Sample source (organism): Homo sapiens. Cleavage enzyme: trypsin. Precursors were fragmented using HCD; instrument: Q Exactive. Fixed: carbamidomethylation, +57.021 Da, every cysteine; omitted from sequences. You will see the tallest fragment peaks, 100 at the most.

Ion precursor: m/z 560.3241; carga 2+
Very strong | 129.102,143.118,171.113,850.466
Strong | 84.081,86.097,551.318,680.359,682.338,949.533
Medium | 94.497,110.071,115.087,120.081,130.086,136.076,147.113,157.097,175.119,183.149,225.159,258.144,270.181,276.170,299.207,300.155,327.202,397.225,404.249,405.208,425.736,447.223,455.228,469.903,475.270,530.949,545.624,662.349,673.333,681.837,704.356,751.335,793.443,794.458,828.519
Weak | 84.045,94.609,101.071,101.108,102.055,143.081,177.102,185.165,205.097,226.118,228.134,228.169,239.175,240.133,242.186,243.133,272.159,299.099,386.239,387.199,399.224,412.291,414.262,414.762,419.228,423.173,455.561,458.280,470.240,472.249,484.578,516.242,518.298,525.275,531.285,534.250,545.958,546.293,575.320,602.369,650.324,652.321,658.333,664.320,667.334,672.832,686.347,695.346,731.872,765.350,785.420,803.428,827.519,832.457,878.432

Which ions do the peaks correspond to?
147.113 is y1 +K, 404.249 is y3 +KE, 551.318 is y4 +F, 680.359 is y5 +E, 793.443 is y6 +I, 397.225 is y6++, 850.466 is y7 +G, 425.736 is y7++, 949.533 is y8 +V, 475.270 is y8++, 171.113 is b2 +GL, 270.181 is b3 +V, 327.202 is b4 +G, 129.102 is y1-H2O, 130.086 is y1-NH3, 258.144 is y2-H2O, 386.239 is y3-H2O, 662.349 is y5-H2O, 832.457 is y7-H2O, 143.118 is a2, 242.186 is a3, 299.207 is a4, 157.097 is internal VG, 243.133 is internal IE, 276.170 is internal FK, 300.155 is internal GIE, 399.224 is internal VGIE, 447.223 is internal GIEF, 518.298 is internal IEFK, 84.045 is immonium E-H2O, 84.081 is immonium K-NH3, 86.097 is immonium L/I, 101.108 is immonium K, 102.055 is immonium E, 120.081 is immonium F

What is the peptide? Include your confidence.
GLVGIEFKEK, probability 99%

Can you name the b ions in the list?
b2, b3 and b4.

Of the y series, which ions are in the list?
y1, y3, y4, y5, y6, y7 and y8.